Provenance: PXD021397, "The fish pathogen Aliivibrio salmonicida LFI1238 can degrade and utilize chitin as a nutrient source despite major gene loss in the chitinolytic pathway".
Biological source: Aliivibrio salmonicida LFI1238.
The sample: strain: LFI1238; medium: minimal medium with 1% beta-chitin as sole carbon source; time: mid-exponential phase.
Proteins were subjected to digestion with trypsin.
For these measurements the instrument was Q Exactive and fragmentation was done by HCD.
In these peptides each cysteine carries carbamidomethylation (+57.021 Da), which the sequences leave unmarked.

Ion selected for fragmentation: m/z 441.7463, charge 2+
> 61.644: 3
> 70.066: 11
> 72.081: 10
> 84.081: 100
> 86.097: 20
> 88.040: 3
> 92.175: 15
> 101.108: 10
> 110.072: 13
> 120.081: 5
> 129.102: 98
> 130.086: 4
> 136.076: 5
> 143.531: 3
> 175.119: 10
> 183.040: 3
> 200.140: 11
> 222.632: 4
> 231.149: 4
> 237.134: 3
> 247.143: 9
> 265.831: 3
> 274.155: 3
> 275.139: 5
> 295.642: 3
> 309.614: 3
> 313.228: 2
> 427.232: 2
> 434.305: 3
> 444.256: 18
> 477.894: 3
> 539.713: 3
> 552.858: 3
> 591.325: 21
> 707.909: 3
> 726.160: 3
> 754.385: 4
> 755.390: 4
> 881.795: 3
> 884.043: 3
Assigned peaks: y1 +R = 175.119; y4 +PTA = 444.256; y4++ = 222.632; y5 +F = 591.325; y6 +Y = 754.385; y4-NH3 = 427.232; b2-H2O = 274.155; b2-NH3 = 275.139; a1 = 101.108; imm P = 70.066; imm K-NH3 = 84.081; imm F = 120.081; imm Y = 136.076
Candidate peptides:
- KYFPTAR | almost certain
Modifications: none; Calculated mass: 881.4759 Da; Precursor mass error: +2.4 ppm; Intensity explained: 46%; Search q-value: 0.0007; Protein: Pyruvate kinase (pykF, B6EM22); Protein positions: 389-395; Taxon: Aliivibrio salmonicida; Neutral mass: 881.478 Da; Order not shown by the fragments: P4-A6